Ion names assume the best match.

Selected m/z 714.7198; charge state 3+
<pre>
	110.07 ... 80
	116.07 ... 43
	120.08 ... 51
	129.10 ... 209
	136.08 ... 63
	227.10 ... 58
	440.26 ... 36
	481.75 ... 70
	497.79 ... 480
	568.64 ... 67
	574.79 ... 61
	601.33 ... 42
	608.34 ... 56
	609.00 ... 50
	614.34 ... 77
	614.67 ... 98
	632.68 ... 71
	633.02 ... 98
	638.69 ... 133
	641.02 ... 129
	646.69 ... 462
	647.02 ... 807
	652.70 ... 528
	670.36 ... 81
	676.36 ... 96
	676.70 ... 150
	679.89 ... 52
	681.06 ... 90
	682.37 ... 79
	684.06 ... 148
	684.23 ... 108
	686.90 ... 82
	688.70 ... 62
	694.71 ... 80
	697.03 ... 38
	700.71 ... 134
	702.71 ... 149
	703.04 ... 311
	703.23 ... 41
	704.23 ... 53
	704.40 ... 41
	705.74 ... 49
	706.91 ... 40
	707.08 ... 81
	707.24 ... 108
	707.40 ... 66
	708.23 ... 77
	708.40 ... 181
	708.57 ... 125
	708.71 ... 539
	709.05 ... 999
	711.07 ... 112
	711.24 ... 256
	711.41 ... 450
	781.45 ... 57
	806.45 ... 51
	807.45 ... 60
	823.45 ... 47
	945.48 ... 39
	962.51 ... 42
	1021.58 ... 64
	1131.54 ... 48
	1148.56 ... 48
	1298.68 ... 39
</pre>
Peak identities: y1 (116.07), y7 (781.45), y9++ (497.79), y16+++ (652.70), b9 (1148.56), b9++ (574.79), y2-H2O (227.10), y14-NH3++ (823.45), b9-NH3 (1131.54), prec-H2O+++ (708.71), prec-NH3+++ (709.05), imm(H) (110.07), imm(F) (120.08)
Rank 1: ADHRFLRHDGRLVARPEP (low, 60%)
Neutral mass: 2141.138 Da

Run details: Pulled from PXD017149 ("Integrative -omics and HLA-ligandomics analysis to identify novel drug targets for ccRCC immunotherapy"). In terms of species, the sample is from Homo sapiens. Take into account that no protease digestion was applied to these peptides. Fragmentation by HCD; spectra measured on LTQ Orbitrap.